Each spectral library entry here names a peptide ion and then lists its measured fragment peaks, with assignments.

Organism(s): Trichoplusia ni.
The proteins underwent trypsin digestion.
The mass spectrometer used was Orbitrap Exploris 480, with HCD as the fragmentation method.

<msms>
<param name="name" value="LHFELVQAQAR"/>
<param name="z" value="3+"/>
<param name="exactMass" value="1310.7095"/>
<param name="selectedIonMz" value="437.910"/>
<masses>120.082 129.067 154.098 155.083 158.094 166.062 172.109 175.120 178.135 182.094 183.078 185.166 200.104 223.157 228.136 229.131 234.125 246.158 249.125 250.138 251.152 257.141 277.120 278.155 285.137 306.681 311.137 328.162 339.180 340.163 356.208 357.190 374.217 381.191 382.174 390.205 396.169 398.221 411.201 414.180 428.228 442.175 445.255 493.279 499.269 509.254 527.265 538.277 539.263 544.326 555.260 555.306 556.288 573.314 581.310 595.328 612.355 622.339 626.334 637.345 640.350 672.385 711.425 739.419</masses>
<heights>0.05 0.04 0.03 0.11 0.09 0.09 0.03 0.31 0.02 0.03 0.08 0.02 0.12 0.07 0.03 0.13 0.12 0.19 0.02 0.02 0.52 0.03 0.06 0.25 0.10 0.04 0.11 0.03 0.04 0.05 0.03 0.18 0.29 0.02 0.02 0.08 0.05 0.27 0.02 0.09 0.04 0.11 0.98 0.02 0.10 0.04 0.81 0.02 0.02 0.02 0.05 0.06 0.59 1.00 0.03 0.03 0.22 0.03 0.07 0.02 0.69 0.05 0.05 0.16</heights>
<assignment>"imm F" "" "" "" "y1-NH3" "" "int. QA-CO" "y1" "" "" "" "" "int. QA" "a2" "int. VQ" "y2-NH3" "" "y2" "int. FE-CO" "" "b2" "int. HF-CO" "int. FE" "" "int. HF" "" "" "int. QAQ" "" "" "y3-H2O" "y3-NH3" "y3" "" "" "int. FEL" "int. HFE-H2O" "b3" "" "int. HFE" "y4-NH3" "" "y4" "" "a4" "b4-H2O" "b4" "" "" "" "" "" "y5-NH3" "y5" "" "" "a5" "b5-H2O" "" "" "b5" "y6" "a6" "b6"</assignment>
</msms>
Posterior probability: 0.99